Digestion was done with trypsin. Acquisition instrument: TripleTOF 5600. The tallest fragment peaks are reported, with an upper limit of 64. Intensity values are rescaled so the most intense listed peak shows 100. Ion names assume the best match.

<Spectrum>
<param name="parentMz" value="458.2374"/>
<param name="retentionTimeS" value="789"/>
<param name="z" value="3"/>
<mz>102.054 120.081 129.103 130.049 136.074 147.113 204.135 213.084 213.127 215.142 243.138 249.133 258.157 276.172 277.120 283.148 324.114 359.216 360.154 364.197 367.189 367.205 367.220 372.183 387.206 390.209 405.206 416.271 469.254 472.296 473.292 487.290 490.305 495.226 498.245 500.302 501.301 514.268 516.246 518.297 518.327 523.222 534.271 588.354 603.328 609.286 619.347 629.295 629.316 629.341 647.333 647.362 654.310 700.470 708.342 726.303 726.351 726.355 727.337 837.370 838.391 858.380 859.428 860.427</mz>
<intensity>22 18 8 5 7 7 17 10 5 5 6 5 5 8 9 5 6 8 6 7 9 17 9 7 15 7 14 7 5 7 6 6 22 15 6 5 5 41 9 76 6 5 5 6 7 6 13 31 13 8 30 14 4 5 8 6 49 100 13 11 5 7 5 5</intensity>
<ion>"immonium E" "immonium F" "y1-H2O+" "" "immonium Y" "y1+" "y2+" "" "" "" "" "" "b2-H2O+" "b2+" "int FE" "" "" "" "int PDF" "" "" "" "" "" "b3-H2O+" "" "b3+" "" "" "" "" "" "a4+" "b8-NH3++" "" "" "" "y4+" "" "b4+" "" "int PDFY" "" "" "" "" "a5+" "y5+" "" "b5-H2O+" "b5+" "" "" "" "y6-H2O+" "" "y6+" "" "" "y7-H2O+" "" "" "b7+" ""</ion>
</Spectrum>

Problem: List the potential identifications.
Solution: KFEIEPDFYGK
How sure: secure

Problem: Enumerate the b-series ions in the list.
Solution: b2, b3, b4, b5 and b7.

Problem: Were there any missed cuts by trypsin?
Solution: 1, located after K1.